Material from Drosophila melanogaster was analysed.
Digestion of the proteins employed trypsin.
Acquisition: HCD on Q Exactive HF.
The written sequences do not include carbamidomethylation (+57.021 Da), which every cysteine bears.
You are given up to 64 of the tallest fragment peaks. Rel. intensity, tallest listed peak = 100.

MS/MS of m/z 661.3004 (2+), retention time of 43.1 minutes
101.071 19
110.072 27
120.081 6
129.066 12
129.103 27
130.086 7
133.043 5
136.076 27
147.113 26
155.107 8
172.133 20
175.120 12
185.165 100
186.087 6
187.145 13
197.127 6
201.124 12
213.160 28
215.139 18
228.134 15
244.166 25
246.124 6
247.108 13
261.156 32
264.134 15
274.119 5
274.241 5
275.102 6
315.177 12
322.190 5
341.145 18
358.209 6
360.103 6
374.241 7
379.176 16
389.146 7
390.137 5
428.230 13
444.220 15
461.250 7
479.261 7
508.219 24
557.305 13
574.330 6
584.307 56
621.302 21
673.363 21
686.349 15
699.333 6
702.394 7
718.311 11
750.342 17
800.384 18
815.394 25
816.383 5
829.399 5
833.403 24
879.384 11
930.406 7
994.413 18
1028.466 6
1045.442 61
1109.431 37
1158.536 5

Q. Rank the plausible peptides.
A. VLDDEEIEGM[Oxidation]R
Confidence: 0.99

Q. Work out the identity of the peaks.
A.
ion	m/z
y1	175.120
a2	185.165
b2	213.160
y3-CH4SO	315.177
internal DDE	360.103
y3	379.176
y4-CH4SO	444.220
y4	508.219
y5-CH4SO	557.305
y5	621.302
y6-CH4SO	686.349
y6	750.342
y7-CH4SO	815.394
y7	879.384
y8	994.413
y9-CH4SO	1045.442
y9	1109.431

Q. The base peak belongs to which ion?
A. m/z 185.165 is identified as a2, representing the first 2 residues (VL), charge 1+, minus CO.

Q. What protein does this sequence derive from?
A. Methionine aminopeptidase (MAP1A, Q9VC48), residues 117 to 127.

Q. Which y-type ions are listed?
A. y1, y3, y4, y5, y6, y7, y8 and y9.

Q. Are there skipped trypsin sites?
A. None were missed.